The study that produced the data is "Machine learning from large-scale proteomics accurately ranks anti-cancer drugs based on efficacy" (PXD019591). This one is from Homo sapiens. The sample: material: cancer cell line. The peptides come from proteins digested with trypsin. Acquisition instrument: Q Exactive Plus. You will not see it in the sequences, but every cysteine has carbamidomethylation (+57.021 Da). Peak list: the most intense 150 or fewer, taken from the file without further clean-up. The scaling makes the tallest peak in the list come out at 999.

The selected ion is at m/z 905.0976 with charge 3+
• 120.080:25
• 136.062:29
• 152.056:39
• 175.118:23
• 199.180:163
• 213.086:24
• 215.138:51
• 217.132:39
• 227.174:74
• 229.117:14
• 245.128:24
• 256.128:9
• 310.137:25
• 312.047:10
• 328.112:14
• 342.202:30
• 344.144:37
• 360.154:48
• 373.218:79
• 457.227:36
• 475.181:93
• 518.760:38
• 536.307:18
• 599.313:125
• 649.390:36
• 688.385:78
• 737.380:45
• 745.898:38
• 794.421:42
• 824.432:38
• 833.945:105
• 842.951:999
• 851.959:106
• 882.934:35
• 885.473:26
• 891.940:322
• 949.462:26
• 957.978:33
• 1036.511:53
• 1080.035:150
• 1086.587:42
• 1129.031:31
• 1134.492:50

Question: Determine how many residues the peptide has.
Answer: The peptide is 23 residues long.

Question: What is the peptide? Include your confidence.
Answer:
1. ILDDPFDDPPDLLIPDRS[Phospho]PEPTR - very high, 99%

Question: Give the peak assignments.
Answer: 120.080 (immonium F) | 175.118 (y1) | 199.180 (a2) | 213.086 (internal DP) | 217.132 (internal PF-CO) | 227.174 (b2) | 229.117 (internal LD) | 245.128 (internal PF) | 310.137 (internal DPP) | 328.112 (internal DDP) | 342.202 (b3) | 344.144 (internal LDD) | 360.154 (internal DPF) | 373.218 (y3) | 457.227 (b4) | 475.181 (internal DDPF) | 518.760 (y9-H3PO4^2) | 536.307 (internal PPDLL) | 599.313 (y5) | 649.390 (internal PPDLLI) | 688.385 (y12-H3PO4^2) | 737.380 (y12^2) | 745.898 (y13-H3PO4^2) | 794.421 (y14-H3PO4^2) | 824.432 (y7-H3PO4) | 842.951 (y15-H3PO4^2) | 882.934 (y15-H2O^2) | 891.940 (y15^2) | 949.462 (y16^2) | 957.978 (y17-H3PO4^2) | 1036.511 (y9-H3PO4) | 1080.035 (y19-H3PO4^2) | 1129.031 (y19^2) | 1134.492 (y9)

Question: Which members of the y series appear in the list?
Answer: y1, y3, y5, y9, y12, y15, y16 and y19.

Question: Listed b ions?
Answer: b2, b3 and b4.

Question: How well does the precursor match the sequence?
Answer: The calculated m/z equals 905.0967; accordingly, the error equals +0.9 ppm.